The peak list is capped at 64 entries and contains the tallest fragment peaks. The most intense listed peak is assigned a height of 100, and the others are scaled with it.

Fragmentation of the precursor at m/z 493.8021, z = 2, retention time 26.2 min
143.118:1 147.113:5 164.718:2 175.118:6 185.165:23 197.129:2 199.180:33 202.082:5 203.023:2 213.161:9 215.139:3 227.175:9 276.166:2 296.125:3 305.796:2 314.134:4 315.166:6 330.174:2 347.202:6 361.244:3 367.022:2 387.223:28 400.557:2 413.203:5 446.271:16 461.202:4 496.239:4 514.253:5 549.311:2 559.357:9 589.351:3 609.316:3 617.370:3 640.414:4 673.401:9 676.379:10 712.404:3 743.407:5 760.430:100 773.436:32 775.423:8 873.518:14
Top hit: IISNLVATR (99%)
Share of listed intensity explained: 64%
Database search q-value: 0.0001
Precursor neutral mass: 985.590 Da
Residues the ladder does not order: none
Matched peaks:
175.118	y1
185.165	internal LV-CO
199.180	a2
202.082	internal SN
213.161	internal LV
227.175	b2
276.166	y2
315.166	internal ISN
330.174	y3-NH3
347.202	y3
446.271	y4
559.357	y5
673.401	y6
743.407	y7-NH3
760.430	y7
873.518	y8

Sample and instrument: Taxon: Arabidopsis thaliana. Protease: trypsin. The mass spectrometer used for acquisition was Q Exactive.